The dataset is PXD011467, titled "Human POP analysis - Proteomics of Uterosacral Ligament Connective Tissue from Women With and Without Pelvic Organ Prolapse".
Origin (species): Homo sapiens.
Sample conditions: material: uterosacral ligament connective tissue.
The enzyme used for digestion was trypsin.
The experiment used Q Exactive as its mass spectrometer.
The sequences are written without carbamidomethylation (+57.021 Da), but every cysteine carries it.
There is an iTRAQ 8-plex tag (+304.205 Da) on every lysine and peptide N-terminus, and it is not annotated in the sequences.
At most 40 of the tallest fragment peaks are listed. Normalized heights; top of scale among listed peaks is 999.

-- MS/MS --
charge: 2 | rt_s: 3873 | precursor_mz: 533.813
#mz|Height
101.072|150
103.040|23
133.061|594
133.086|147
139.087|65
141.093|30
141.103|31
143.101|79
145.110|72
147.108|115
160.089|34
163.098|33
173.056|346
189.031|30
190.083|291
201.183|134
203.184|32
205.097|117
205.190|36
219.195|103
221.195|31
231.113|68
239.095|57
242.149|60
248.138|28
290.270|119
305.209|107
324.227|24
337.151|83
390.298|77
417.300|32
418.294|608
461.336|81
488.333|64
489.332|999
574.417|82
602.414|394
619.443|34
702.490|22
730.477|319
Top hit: LAIQFGN
Confidence: firm, 98%
Mods: only the fixed ones | Molecular formula: C42[13C]7H79N12[15N]O13 | Calculated mass: 1065.6125 Da | Matched intensity: 73% | From protein: Biglycan (BGN, P21810) | Protein's organism: Homo sapiens | Precursor neutral mass: 1065.611 Da | Peptide ends: one end was not made by the enzyme
Peaks accounted for: imm(Q) 101.072, y1 133.061, y2-NH3 173.056, y2 190.083, int FG 205.097, int IQ 242.149, y3 337.151, a1 390.298, b1 418.294, a2 461.336, b2 489.332, a3 574.417, b3 602.414, b4 730.477